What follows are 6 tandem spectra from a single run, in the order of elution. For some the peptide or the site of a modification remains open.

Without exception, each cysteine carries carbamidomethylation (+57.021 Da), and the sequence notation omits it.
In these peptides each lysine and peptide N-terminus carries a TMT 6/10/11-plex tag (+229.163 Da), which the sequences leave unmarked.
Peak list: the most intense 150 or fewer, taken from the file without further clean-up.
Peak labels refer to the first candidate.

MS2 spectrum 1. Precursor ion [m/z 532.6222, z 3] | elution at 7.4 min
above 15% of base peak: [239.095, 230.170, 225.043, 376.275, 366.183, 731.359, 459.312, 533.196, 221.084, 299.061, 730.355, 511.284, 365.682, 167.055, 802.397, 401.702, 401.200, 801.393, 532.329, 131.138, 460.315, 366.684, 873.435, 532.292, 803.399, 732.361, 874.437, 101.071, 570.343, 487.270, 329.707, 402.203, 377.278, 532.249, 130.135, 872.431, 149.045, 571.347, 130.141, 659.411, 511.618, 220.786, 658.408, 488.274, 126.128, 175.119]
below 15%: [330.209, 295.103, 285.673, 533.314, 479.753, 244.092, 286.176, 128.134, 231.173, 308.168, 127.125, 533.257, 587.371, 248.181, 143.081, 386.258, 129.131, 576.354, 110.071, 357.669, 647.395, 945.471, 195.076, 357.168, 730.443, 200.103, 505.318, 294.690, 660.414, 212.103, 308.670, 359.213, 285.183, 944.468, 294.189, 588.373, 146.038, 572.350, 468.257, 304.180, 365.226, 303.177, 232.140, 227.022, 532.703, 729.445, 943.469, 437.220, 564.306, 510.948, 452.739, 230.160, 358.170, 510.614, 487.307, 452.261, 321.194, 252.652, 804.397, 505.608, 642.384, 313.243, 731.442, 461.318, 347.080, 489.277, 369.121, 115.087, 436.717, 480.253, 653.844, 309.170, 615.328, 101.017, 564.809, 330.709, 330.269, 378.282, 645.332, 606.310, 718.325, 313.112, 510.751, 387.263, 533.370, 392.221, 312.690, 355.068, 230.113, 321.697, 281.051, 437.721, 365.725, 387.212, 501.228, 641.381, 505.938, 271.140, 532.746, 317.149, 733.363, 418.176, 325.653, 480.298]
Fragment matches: 376.275 = y(1) +K | 359.213 = b(1) +E | 487.270 = b(2) +Q | 615.328 = b(3) +Q | 730.355 = b(4) +D | 801.393 = b(5) +A | 872.431 = b(6) +A | 943.469 = b(7) +A | 459.312 = y(2)-CH4SO | 587.371 = y(3)-CH4SO | 658.408 = y(4)-CH4SO | 729.445 = y(5)-CH4SO | 510.614 = p-CH4SO^3+ | 101.071 = imm Q | 230.170 = tag ion | 126.128 = tag reporter | 127.125 = tag reporter | 128.134 = tag reporter | 129.131 = tag reporter | 130.135 = tag reporter | 130.141 = tag reporter | 131.138 = tag reporter | 231.173 = tag ion M+1 | 377.278 = y(1) M+1 | 378.282 = y(1) M+2 | 460.315 = y(2)-CH4SO M+1 | 461.318 = y(2)-CH4SO M+2 | 510.948 = p-CH4SO^3+ M+1 | 511.284 = p-CH4SO^3+ M+2 | 511.618 = p-CH4SO^3+ M+3 | 588.373 = y(3)-CH4SO M+1 | 659.411 = y(4)-CH4SO M+1 | 660.414 = y(4)-CH4SO M+2 | 730.443 = y(5)-CH4SO M+1 | 731.359 = b(4) M+1 | 731.442 = y(5)-CH4SO M+2 | 732.361 = b(4) M+2 | 733.363 = b(4) M+3 | 802.397 = b(5) M+1 | 803.399 = b(5) M+2 | 804.397 = b(5) M+3 | 873.435 = b(6) M+1 | 874.437 = b(6) M+2 | 944.468 = b(7) M+1 | 945.471 = b(7) M+2
Peptide call: EQQDAAAQM(ox)K isolated at M+2, likely
Measured neutral mass: 1594.845 Da (M+2 peak)

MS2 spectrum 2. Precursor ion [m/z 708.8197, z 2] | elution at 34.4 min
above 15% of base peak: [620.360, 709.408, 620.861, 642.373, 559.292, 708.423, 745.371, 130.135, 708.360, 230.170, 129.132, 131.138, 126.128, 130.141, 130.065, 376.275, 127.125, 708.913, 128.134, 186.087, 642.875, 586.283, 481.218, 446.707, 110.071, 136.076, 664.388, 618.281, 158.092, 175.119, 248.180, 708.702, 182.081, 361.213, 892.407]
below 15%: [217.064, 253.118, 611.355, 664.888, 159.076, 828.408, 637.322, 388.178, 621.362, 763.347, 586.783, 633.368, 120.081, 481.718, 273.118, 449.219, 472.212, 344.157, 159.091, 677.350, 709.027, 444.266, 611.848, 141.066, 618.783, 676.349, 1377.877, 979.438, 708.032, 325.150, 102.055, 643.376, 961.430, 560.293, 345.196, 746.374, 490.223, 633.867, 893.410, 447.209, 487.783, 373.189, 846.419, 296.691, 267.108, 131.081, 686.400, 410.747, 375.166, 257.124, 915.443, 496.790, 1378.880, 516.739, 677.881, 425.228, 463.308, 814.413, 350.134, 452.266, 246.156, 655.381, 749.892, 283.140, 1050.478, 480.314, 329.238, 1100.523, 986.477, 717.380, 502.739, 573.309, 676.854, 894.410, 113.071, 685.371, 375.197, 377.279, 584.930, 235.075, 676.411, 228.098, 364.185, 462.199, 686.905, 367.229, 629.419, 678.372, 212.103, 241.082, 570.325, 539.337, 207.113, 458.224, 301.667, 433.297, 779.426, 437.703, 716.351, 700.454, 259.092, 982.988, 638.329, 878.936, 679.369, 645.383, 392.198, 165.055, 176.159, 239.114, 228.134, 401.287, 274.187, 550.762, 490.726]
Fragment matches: 182.081 = y(1) +Y | 253.118 = y(2) +A | 345.196 = b(1) +D | 444.266 = b(2) +V | 559.292 = b(3) +D | 745.371 = b(4) +W | 892.407 = b(5) +M(ox) | 979.438 = b(6) +S | 1050.478 = b(7) +A | 350.134 = y(3)-NH3 | 828.408 = b(5)-CH4SO | 915.443 = b(6)-CH4SO | 961.430 = b(6)-H2O | 986.477 = b(7)-CH4SO | 1100.523 = b(8)-CH4SO | 717.380 = a(4) | 136.076 = imm Y | 159.091 = imm W | 230.170 = tag ion | 126.128 = tag reporter | 127.125 = tag reporter | 128.134 = tag reporter | 129.132 = tag reporter | 130.135 = tag reporter | 130.141 = tag reporter | 131.138 = tag reporter | 560.293 = b(3) M+1 | 746.374 = b(4) M+1 | 893.410 = b(5) M+1 | 894.410 = b(5) M+2
Peptide call: DVDWM(ox)SANAY, confident
Mods: oxidation on M5 | Calculated monoisotopic mass: 1415.6230 Da | Backbone bonds with an ion: 9 of 9 | Measured neutral mass: 1415.625 Da

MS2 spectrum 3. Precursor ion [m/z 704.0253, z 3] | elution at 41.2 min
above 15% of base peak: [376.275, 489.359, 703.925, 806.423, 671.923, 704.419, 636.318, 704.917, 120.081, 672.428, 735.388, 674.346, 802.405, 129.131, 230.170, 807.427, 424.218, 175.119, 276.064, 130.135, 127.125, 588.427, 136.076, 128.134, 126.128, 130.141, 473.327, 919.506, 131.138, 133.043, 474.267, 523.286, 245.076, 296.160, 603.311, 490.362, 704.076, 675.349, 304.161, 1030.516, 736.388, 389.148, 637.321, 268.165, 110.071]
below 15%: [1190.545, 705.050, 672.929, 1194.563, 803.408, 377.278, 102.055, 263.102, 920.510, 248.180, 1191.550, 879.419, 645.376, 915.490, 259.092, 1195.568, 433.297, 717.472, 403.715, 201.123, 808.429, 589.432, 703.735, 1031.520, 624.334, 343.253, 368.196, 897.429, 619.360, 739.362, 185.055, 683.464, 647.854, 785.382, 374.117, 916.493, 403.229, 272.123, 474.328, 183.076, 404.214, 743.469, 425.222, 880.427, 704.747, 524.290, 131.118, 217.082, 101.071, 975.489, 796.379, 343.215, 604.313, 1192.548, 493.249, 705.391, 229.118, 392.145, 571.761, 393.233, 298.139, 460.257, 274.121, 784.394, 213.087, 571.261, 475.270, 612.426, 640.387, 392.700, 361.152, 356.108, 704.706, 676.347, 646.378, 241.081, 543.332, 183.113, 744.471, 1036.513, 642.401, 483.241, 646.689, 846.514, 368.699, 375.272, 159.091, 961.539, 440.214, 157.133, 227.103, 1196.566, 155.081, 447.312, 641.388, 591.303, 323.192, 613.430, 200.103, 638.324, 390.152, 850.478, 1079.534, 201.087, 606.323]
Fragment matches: 175.119 = y(1) +R | 304.161 = y(2) +E | 403.229 = y(3) +V | 474.267 = y(4) +A | 603.311 = y(5) +E | 674.346 = y(6) +A | 802.405 = y(7) +Q | 915.490 = y(8) +I | 1030.516 = y(9) +D | 1190.545 = y(10) +C | 393.233 = b(1) +Y | 636.318 = b(4) +GAD | 735.388 = b(5) +V | 806.423 = b(6) +A | 919.506 = b(7) +L | 1079.534 = b(8) +C | 1194.563 = b(9) +D | 784.394 = y(7)-H2O | 785.382 = y(7)-NH3 | 392.700 = y(7)-H2O^2+ | 272.123 = int. AEA | 389.148 = int. LCD | 101.071 = imm Q | 102.055 = imm E | 133.043 = imm C(cam) | 136.076 = imm Y | 230.170 = tag ion | 126.128 = tag reporter | 127.125 = tag reporter | 128.134 = tag reporter | 129.131 = tag reporter | 130.135 = tag reporter | 130.141 = tag reporter | 131.138 = tag reporter | 390.152 = int. LCD M+1 | 475.270 = y(4) M+1 | 604.313 = y(5) M+1 | 637.321 = b(4) M+1 | 638.324 = b(4) M+2 | 675.349 = y(6) M+1 | 676.347 = y(6) M+2 | 736.388 = b(5) M+1 | 803.408 = y(7) M+1 | 807.427 = b(6) M+1 | 808.429 = b(6) M+2 | 916.493 = y(8) M+1 | 920.510 = b(7) M+1 | 1031.520 = y(9) M+1 | 1191.550 = y(10) M+1 | 1192.548 = y(10) M+2 | 1195.568 = b(9) M+1 | 1196.566 = b(9) M+2
Peptide call: YGADVALCDIQAEAVER isolated at M+1, confident
Mods: only the fixed ones | Calculated monoisotopic mass: 2108.0411 Da | Backbone bonds with an ion: 14 of 16 | Protein: 2-deoxy-D-gluconate 3-dehydrogenase (DQK91_05255, A0A6P1ZK83) | Measured neutral mass: 2109.054 Da (M+1 peak)

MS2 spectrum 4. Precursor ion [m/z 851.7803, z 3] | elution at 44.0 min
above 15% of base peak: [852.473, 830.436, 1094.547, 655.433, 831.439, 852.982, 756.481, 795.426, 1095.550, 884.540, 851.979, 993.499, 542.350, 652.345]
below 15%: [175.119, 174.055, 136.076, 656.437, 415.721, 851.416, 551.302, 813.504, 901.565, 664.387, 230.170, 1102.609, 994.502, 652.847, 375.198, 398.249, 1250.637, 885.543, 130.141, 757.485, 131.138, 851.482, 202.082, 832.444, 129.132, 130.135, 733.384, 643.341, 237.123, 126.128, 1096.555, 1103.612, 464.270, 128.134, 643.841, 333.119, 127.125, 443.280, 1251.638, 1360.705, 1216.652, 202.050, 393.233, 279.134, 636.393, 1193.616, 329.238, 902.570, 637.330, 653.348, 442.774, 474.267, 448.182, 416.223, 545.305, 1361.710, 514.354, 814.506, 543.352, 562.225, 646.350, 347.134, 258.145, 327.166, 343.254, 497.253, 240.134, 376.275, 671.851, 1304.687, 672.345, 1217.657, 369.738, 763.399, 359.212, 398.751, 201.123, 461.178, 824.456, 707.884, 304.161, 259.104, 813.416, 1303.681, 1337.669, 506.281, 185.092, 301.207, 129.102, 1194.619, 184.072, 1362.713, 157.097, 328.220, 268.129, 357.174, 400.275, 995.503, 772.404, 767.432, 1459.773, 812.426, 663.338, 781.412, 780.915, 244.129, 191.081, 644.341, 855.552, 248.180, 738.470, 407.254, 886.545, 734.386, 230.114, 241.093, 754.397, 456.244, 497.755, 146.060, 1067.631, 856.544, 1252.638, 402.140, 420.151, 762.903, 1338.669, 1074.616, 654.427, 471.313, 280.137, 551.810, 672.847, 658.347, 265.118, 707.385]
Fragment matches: 175.119 = y(1) +R | 304.161 = y(2) +E | 375.198 = y(3) +A | 474.267 = y(4) +V | 545.305 = y(5) +A | 646.350 = y(6) +T | 733.384 = y(7) +S | 830.436 = y(8) +P | 415.721 = y(8)^2+ | 993.499 = y(9) +Y | 497.253 = y(9)^2+ | 1094.547 = y(10) +T | 1193.616 = y(11) +V | 1250.637 = y(12) +G | 1337.669 = y(13) +S | 329.238 = b(1) +V | 443.280 = b(2) +N | 542.350 = b(3) +V | 655.433 = b(4) +I | 756.481 = b(5) +T | 813.504 = b(6) +G | 884.540 = b(7) +A | 1102.609 = b(8) +W(diox) | 1216.652 = b(9) +N | 1303.681 = b(10) +S | 1360.705 = b(11) +G | 1459.773 = b(12) +V | 812.426 = y(8)-H2O | 813.416 = y(8)-NH3 | 738.470 = b(5)-H2O | 514.354 = a(3) | 856.544 = a(7) | 1074.616 = a(8) | 129.102 = int. GV-CO | 157.097 = int. GV | 184.072 = int. NS-H2O | 185.092 = int. PS | 201.123 = int. VT | 202.082 = int. NS | 230.114 = int. TGA | 237.123 = int. TY-CO | 240.134 = int. GVT-H2O | 241.093 = int. NSG-H2O | 244.129 = int. SGV | 258.145 = int. GVT | 259.104 = int. NSG | 265.118 = int. TY | 333.119 = int. W(diox)N | 347.134 = int. GAW(diox) | 357.174 = int. PSTA | 402.140 = int. W(diox)NS-H2O | 420.151 = int. W(diox)NS | 448.182 = int. TGAW(diox) | 456.244 = int. PSTAV | 461.178 = int. GAW(diox)N | 136.076 = imm Y | 230.170 = tag ion | 126.128 = tag reporter | 127.125 = tag reporter | 128.134 = tag reporter | 129.132 = tag reporter | 130.135 = tag reporter | 130.141 = tag reporter | 131.138 = tag reporter | 416.223 = y(8)^2+ M+1 | 497.755 = y(9)^2+ M+1 | 543.352 = b(3) M+1 | 656.437 = b(4) M+1 | 734.386 = y(7) M+1 | 757.485 = b(5) M+1 | 814.506 = b(6) M+1 | 831.439 = y(8) M+1 | 832.444 = y(8) M+2 | 885.543 = b(7) M+1 | 886.545 = b(7) M+2 | 994.502 = y(9) M+1 | 995.503 = y(9) M+2 | 1095.550 = y(10) M+1 | 1096.555 = y(10) M+2 | 1103.612 = b(8) M+1 | 1194.619 = y(11) M+1 | 1217.657 = b(9) M+1 | 1251.638 = y(12) M+1 | 1252.638 = y(12) M+2 | 1304.687 = b(10) M+1 | 1338.669 = y(13) M+1 | 1361.710 = b(11) M+1 | 1362.713 = b(11) M+2
Peptide call: VNVITGAW(diox)NSGVTYPSTAVAER, probable
Mods: dioxidation on W8 | Calculated monoisotopic mass: 2552.3074 Da | Backbone bonds with an ion: 21 of 21 | Measured neutral mass: 2552.319 Da

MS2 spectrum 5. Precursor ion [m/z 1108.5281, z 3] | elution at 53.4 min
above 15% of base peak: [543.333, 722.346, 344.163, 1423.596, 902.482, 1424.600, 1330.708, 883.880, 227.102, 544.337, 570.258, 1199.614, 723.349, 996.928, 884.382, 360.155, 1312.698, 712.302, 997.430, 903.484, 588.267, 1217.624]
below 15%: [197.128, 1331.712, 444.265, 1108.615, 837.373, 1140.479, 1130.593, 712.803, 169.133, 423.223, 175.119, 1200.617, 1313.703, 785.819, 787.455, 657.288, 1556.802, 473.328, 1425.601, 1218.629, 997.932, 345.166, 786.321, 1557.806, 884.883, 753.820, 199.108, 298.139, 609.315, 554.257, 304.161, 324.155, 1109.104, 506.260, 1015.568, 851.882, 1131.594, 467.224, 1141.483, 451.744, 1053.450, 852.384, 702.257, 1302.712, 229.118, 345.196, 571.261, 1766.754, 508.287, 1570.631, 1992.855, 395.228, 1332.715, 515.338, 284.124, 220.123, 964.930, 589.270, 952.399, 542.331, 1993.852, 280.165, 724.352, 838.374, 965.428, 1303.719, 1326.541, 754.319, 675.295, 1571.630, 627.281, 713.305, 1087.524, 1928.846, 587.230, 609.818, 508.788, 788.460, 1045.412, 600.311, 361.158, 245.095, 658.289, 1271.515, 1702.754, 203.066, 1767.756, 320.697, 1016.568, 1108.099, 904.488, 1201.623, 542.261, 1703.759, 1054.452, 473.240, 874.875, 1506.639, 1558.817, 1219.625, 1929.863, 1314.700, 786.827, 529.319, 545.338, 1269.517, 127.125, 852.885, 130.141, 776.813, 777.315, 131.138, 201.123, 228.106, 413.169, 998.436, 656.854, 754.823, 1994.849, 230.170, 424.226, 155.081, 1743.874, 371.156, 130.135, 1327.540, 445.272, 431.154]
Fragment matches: 175.119 = y(1) +R | 304.161 = y(2) +E | 467.224 = y(3) +Y | 554.257 = y(4) +S | 722.346 = y(6) +PA | 837.373 = y(7) +D | 952.399 = y(8) +D | 1053.450 = y(9) +T | 1140.479 = y(10) +S | 1269.517 = y(11) +E | 1326.541 = y(12) +G | 1423.596 = y(13) +P | 712.302 = y(13)^2+ | 1570.631 = y(14) +M(ox) | 785.819 = y(14)^2+ | 1766.754 = y(16) +PV | 883.880 = y(16)^2+ | 1992.855 = y(18) +PE | 996.928 = y(18)^2+ | 345.196 = b(1) +D | 444.265 = b(2) +V | 543.333 = b(3) +V | 787.455 = b(5) +PF | 902.482 = b(6) +D | 1015.568 = b(7) +L | 1130.593 = b(8) +D | 1217.624 = b(9) +S | 1330.708 = b(10) +L | 1556.802 = b(12) +PE | 1506.639 = y(14)-CH4SO | 753.820 = y(14)-CH4SO^2+ | 776.813 = y(14)-H2O^2+ | 1702.754 = y(16)-CH4SO | 851.882 = y(16)-CH4SO^2+ | 874.875 = y(16)-H2O^2+ | 1928.846 = y(18)-CH4SO | 964.930 = y(18)-CH4SO^2+ | 1199.614 = b(9)-H2O | 1312.698 = b(10)-H2O | 515.338 = a(3) | 1302.712 = a(10) | 155.081 = int. PG | 169.133 = int. VP-CO | 197.128 = int. VP | 199.108 = int. PE-CO | 201.123 = int. SL | 203.066 = int. DS | 227.102 = int. PE | 229.118 = int. DL | 245.095 = int. M(ox)P | 284.124 = int. PGE | 324.155 = int. PEP | 344.163 = int. PVM(ox) | 360.155 = int. PFD | 371.156 = int. PGES | 423.223 = int. PEPV | 473.240 = int. PFDL | 570.258 = int. PEPVM(ox) | 587.230 = int. PGESTD | 588.267 = int. PFDLD | 627.281 = int. PVM(ox)PGE | 675.295 = int. PFDLDS | 230.170 = tag ion | 127.125 = tag reporter | 130.135 = tag reporter | 130.141 = tag reporter | 131.138 = tag reporter | 228.106 = int. PE M+1 | 345.166 = int. PVM(ox) M+1 | 361.158 = int. PFD M+1 | 424.226 = int. PEPV M+1 | 445.272 = b(2) M+1 | 544.337 = b(3) M+1 | 545.338 = b(3) M+2 | 571.261 = int. PEPVM(ox) M+1 | 589.270 = int. PFDLD M+1 | 712.803 = y(13)^2+ M+1 | 713.305 = y(13)^2+ M+2 | 723.349 = y(6) M+1 | 724.352 = y(6) M+2 | 754.319 = y(14)-CH4SO^2+ M+1 | 754.823 = y(14)-CH4SO^2+ M+2 | 777.315 = y(14)-H2O^2+ M+1 | 786.321 = y(14)^2+ M+1 | 786.827 = y(14)^2+ M+2 | 788.460 = b(5) M+1 | 838.374 = y(7) M+1 | 852.384 = y(16)-CH4SO^2+ M+1 | 852.885 = y(16)-CH4SO^2+ M+2 | 884.382 = y(16)^2+ M+1 | 884.883 = y(16)^2+ M+2 | 903.484 = b(6) M+1 | 904.488 = b(6) M+2 | 965.428 = y(18)-CH4SO^2+ M+1 | 997.430 = y(18)^2+ M+1 | 997.932 = y(18)^2+ M+2 | 998.436 = y(18)^2+ M+3 | 1016.568 = b(7) M+1 | 1054.452 = y(9) M+1 | 1131.594 = b(8) M+1 | 1141.483 = y(10) M+1 | 1200.617 = b(9)-H2O M+1 | 1201.623 = b(9)-H2O M+2 | 1218.629 = b(9) M+1 | 1219.625 = b(9) M+2 | 1303.719 = a(10) M+1 | 1313.703 = b(10)-H2O M+1 | 1314.700 = b(10)-H2O M+2 | 1327.540 = y(12) M+1 | 1331.712 = b(10) M+1 | 1332.715 = b(10) M+2 | 1424.600 = y(13) M+1 | 1425.601 = y(13) M+2 | 1557.806 = b(12) M+1 | 1558.817 = b(12) M+2 | 1571.630 = y(14) M+1 | 1703.759 = y(16)-CH4SO M+1 | 1767.756 = y(16) M+1 | 1929.863 = y(18)-CH4SO M+1 | 1993.852 = y(18) M+1 | 1994.849 = y(18) M+2
Peptide call: DVVPFDLDSLPEPVM(ox)PGESTDDPASYER isolated at M+1, confident
Mods: oxidation on M15 | Calculated monoisotopic mass: 3321.5438 Da | Backbone bonds with an ion: 23 of 27 | Measured neutral mass: 3322.562 Da (M+1 peak)

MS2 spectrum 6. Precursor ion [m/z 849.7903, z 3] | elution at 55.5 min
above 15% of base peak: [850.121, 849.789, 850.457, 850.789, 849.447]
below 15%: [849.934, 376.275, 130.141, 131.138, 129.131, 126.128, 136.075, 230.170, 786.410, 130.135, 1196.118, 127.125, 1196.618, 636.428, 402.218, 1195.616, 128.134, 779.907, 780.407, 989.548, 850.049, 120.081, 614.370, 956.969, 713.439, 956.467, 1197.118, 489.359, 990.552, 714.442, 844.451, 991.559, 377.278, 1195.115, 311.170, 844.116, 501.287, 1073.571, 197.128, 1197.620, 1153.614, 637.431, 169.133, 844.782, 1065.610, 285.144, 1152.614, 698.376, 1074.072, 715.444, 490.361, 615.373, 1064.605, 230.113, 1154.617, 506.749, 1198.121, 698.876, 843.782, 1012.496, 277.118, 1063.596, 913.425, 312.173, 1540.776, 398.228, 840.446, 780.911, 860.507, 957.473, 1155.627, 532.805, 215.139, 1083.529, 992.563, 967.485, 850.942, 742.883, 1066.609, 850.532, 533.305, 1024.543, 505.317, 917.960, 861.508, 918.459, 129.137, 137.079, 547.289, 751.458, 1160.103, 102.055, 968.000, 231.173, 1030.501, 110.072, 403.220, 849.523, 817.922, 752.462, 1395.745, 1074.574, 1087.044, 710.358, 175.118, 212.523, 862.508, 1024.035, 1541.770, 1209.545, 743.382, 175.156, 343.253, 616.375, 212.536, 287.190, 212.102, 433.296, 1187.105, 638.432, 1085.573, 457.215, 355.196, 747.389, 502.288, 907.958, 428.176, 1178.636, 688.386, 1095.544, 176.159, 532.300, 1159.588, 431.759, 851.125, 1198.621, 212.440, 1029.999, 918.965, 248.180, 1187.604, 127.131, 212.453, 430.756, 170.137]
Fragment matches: no ion series assigned
Peptide call: no peptide assigned
Measured neutral mass: 2546.349 Da

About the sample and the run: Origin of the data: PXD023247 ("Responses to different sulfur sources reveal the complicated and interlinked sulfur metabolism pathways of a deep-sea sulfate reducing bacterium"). organism=Oceanidesulfovibrio marinus. Conditions of this sample: run type: fraction series; strain: CS1; material: cells. Proteolysis was carried out with trypsin. Fragment spectra were generated by HCD and measured on Q Exactive Plus.